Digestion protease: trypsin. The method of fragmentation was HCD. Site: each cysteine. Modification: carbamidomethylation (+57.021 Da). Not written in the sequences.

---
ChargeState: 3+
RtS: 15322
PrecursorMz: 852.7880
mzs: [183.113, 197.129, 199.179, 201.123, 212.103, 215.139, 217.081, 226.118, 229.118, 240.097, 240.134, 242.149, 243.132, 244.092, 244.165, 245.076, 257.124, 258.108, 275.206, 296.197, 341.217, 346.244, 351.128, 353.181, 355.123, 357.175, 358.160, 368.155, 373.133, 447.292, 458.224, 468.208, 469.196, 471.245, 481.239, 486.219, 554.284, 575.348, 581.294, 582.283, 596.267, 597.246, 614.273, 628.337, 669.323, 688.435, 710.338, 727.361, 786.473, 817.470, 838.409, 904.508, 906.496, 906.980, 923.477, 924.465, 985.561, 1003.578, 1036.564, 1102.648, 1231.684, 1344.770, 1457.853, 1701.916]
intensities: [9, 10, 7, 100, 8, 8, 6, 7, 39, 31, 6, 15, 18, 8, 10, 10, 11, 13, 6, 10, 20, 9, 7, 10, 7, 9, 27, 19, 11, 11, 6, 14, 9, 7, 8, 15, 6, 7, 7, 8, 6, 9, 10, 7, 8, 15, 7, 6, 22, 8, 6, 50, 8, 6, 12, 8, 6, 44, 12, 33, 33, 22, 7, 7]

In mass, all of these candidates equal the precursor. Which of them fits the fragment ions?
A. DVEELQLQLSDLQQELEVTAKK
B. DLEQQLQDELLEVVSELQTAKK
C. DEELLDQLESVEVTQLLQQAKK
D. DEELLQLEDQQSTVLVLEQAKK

B. Ion matches (b and y): 3 for A, 18 for B, 3 for C and 3 for D.

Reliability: very strong
Interpreted peaks: 201.123: a2 | 904.508: y8 | 1003.578: y9 | 229.118: b2 | 1102.648: y10 | 1231.684: y11 | 240.097: int(EQ-H2O) | 358.160: b3 | 1344.770: y12 | 243.132: int(LE) | 688.435: y6 | 486.219: b4 | 242.149: int(QL) | 468.208: b4-H2O | 258.108: int(EQ) | 373.133: int(QDE) | 447.292: y4 | 257.124: int(QQ) | 245.076: int(DE) | 614.273: b5 | 597.246: b5-NH3 | 346.244: y3 | 469.196: b4-NH3 | 357.175: int(LQD) | 215.139: int(LE-CO) | 244.092: int(QD) | 906.496: y16-H2O^2 | 817.470: y7 | 1701.916: y15 | 471.245: int(DELL) | 710.338: b6-NH3 | 575.348: y5 | 1457.853: y13 | 355.123: int(QDE-H2O) | 727.361: b6 | 596.267: b5-H2O | 275.206: y2 | 458.224: a4 | 217.081: int(SE) | 985.561: y9-H2O | 906.980: y16-NH3^2